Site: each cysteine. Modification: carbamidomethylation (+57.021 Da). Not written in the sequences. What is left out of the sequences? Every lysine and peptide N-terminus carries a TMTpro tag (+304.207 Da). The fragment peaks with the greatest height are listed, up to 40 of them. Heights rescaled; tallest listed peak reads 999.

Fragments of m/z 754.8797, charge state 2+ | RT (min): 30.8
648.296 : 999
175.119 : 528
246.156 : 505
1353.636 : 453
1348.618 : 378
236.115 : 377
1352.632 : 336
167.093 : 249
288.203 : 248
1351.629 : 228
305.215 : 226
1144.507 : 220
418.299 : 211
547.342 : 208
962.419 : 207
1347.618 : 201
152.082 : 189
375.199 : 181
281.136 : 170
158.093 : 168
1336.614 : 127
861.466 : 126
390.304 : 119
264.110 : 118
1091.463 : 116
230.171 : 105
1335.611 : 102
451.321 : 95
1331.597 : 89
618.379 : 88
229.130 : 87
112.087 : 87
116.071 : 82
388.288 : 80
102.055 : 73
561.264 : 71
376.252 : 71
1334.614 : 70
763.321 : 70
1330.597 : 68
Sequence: LEAQDSGEEAR (near certain)
PTMs: only the fixed ones; Molecular formula: C55[13C]7H102N16[15N]2O25; Precursor error: +0.6 ppm; Share of listed intensity explained: 52%; Source protein: Protein ELYS (AHCTF1, Q8WYP5); Residues: 1528-1538; Protein's organism: Homo sapiens
What each peak is: E immonium 102.06; R-17 immonium 112.09; y1-17 158.09; y1 175.12; y2-17 229.13; y2 246.16; y5^2+ 281.14; whole tag 305.22; y3 375.20; a1 390.30; b1 418.30; b2 547.34; y5 561.26; b3 618.38; y6 648.30; y7 763.32; b5 861.47; y9 962.42; y10 1091.46

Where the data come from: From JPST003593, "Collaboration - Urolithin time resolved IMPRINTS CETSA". Organism: Homo sapiens. Sample details: strain: HEK293; material: cells; fraction: 18. The protease used was trypsin. Mass spectrometer Q Exactive, fragmentation HCD.